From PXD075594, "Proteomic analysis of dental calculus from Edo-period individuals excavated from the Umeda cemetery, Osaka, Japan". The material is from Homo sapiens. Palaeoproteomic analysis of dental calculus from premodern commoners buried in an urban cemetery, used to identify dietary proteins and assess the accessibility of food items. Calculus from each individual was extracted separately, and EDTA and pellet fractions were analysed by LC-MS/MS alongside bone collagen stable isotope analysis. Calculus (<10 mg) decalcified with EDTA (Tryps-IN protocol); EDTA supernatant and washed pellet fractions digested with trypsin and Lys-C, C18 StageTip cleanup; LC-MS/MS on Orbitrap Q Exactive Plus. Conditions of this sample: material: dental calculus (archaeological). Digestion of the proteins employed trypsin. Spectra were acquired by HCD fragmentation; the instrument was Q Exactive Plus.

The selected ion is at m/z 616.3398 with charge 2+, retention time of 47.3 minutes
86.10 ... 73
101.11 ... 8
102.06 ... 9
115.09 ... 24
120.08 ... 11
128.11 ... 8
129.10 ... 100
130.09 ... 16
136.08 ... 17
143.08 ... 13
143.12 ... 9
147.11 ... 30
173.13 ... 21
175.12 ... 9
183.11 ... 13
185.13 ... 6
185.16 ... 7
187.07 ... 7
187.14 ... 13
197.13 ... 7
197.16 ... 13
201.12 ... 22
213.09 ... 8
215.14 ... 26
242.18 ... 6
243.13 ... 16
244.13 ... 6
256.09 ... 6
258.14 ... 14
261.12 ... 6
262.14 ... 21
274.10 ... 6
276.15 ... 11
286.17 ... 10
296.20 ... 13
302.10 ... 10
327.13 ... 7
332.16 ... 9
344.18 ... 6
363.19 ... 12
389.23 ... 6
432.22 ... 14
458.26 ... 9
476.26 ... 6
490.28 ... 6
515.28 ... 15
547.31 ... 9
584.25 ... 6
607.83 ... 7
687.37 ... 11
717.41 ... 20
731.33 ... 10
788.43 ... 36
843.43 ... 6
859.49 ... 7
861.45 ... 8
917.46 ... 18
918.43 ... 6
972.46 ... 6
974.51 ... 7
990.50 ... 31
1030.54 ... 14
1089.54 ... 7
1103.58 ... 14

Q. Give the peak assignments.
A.
86.10: immonium L/I
101.11: a1
102.06: immonium E
129.10: y1-H2O
130.09: y1-NH3
147.11: y1
242.18: b2
258.14: y2-H2O
276.15: y2
344.18: Q[Deamidated]LT internal
363.19: b6-NH3²⁺
389.23: y3
490.28: y4
607.83: p-NH3²⁺
843.43: b7
861.45: y7
990.50: y8
1103.58: y9

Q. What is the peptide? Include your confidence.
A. KIEEQ[Deamidated]LTLEK
How sure: very likely
Also possible: nothing close

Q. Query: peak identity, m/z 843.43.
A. m/z 843.43 = b7; the first 7 residues (KIEEQLT), charge 1+.